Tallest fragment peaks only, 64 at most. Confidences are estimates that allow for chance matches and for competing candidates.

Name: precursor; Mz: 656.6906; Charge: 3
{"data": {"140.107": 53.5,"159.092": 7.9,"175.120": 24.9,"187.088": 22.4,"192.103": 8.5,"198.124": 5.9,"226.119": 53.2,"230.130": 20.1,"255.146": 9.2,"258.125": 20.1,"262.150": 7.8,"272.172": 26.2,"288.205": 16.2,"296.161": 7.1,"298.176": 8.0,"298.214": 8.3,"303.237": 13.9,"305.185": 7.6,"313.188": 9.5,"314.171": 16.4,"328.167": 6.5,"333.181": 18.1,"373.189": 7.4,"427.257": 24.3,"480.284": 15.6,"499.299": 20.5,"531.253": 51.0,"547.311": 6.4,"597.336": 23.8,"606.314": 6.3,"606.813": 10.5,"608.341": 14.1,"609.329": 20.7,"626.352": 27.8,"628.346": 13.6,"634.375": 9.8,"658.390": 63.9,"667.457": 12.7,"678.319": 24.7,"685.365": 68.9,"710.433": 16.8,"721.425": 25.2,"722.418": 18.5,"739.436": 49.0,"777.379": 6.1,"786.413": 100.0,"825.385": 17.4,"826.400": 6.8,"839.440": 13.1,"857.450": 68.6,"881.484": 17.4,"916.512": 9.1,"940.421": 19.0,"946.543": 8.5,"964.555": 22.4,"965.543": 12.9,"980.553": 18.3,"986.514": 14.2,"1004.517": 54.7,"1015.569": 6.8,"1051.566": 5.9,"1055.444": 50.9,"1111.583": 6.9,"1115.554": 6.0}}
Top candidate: QAIK(prop)ELPQFATGENLPR
Estimated probability: 90%
Could also be: none in contention
PTMs: propionylation on K4 | Precursor error: +1.2 ppm | Share of listed intensity explained: 55% | Bond coverage: 11 of 16 | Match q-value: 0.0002 | Species: Homo sapiens | Observed mass: 1967.050 Da
Fragment matches:
  175.120 y1
  198.124 int(PQ-CO)
  226.119 int(PQ)
  255.146 y2-NH3
  272.172 y2
  296.161 b3-NH3
  298.214 int(IK(prop))
  313.188 b3
  314.171 int(K(prop)E)
  373.189 int(PQF)
  427.257 int(IK(prop)E)
  480.284 b4-NH3
  499.299 y4
  547.311 b9-H2O(2+)
  606.314 y11-H2O(2+)
  608.341 b5-H2O
  609.329 b5-NH3
  626.352 b5
  628.346 y5
  685.365 y6
  721.425 b6-H2O
  739.436 b6
  786.413 y7
  839.440 y8-H2O
  857.450 y8
  946.543 b8-H2O
  964.555 b8
  986.514 y9-H2O
  1004.517 y9
  1115.554 y10-NH3

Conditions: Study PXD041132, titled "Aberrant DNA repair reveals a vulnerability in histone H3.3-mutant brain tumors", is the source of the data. Source species: Homo sapiens. The sample: strain: U2OS; material: cells (histone gel bands from total extract). The peptides result from digestion with trypsin. Fragmentation was carried out by HCD, with Q Exactive HF as the instrument.